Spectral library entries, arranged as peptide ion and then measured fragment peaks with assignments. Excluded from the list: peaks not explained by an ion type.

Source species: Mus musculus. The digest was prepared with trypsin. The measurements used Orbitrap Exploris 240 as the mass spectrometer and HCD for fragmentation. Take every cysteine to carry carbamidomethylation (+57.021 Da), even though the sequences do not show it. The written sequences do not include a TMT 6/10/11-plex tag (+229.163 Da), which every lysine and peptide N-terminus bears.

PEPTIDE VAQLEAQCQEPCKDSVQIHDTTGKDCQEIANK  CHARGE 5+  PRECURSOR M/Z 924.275
-----
110.071[54] <imm H>
133.043[22] <imm C(cam)>
200.103[15] <internal AQ>
230.170[57] <intact tag>
289.096[18] <internal QC>
329.238[16] <b1>
376.275[23] <y1>
400.275[23] <b2>
418.138[16] <internal CQE>
490.318[28] <y2>
528.334[53] <b3>
561.355[53] <y3>
641.418[48] <b4>
674.440[33] <y4>
692.358[38] <y14+++>
770.461[94] <b5>
803.484[12] <y5>
810.944[20] <y10++>
841.497[63] <b6>
861.466[26] <y11++>
911.992[77] <y12++>
920.874[23] <prec-NH3^5>
921.071[31] <prec-NH3^5 isotope>
921.272[34] <prec-NH3^5 2nd isotope>
921.472[37] <prec-NH3^5 3rd isotope>
932.467[17] <b20+++>
960.990[16] <y13-NH3++>
969.563[29] <b7>
1038.033[100] <y14++>
1058.536[16] <b14++>
1059.034[23] <b14++ isotope>
1077.894[72] <y22+++>
1091.570[25] <y7>
1094.574[26] <y15++>
1102.046[18] <b15++>
1112.564[13] <b8-NH3>
1129.584[15] <b8>
1151.583[19] <b16++>
1158.606[20] <y16++>
1215.611[37] <b17++>
1272.158[16] <b18++>
1272.656[35] <b18++ isotope>
1386.686[24] <b10>
-----
Conf.: 99%

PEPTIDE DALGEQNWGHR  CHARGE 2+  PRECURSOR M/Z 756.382
-----
110.071[20] <imm H>
175.119[13] <y1>
230.170[100] <intact tag>
345.197[4] <b1>
388.239[10] <a2>
416.234[27] <b2>
501.322[8] <a3>
529.316[14] <b3>
715.381[40] <b5>
747.374[3] <prec-H2O++>
797.383[38] <y6>
983.448[13] <y8>
1096.534[11] <y9>
-----
Conf.: 95%

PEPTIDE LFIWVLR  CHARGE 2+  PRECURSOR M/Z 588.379
-----
120.081[59] <imm F>
158.092[8] <y1-NH3>
159.092[44] <imm W>
175.119[69] <y1>
230.169[100] <intact tag>
271.176[18] <y2-NH3>
288.203[10] <y2>
315.260[8] <a1>
343.254[17] <b1>
490.322[34] <b2>
573.351[11] <y4>
603.406[56] <b3>
686.436[8] <y5>
789.485[46] <b4>
833.503[27] <y6>
888.555[17] <b5>
-----
Conf.: 99%

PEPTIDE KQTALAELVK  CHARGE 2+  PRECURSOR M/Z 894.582
-----
230.170[100] <intact tag>
376.275[52] <y1>
475.344[14] <y2>
536.352[4] <b6++>
559.433[5] <a1>
587.428[19] <b1>
600.871[13] <b7++>
657.413[9] <b8++>
715.487[12] <b2>
717.471[7] <y4>
788.505[11] <y5>
816.531[9] <b3>
859.578[4] <a4>
885.574[10] <prec-H2O++>
887.571[13] <b4>
901.590[7] <y6>
972.625[6] <y7>
1000.654[16] <b5>
1071.694[13] <b6>
1073.676[7] <y8>
1200.736[28] <b7>
1285.825[4] <a8>
1313.818[17] <b8>
1412.887[18] <b9>
-----
Conf.: 99%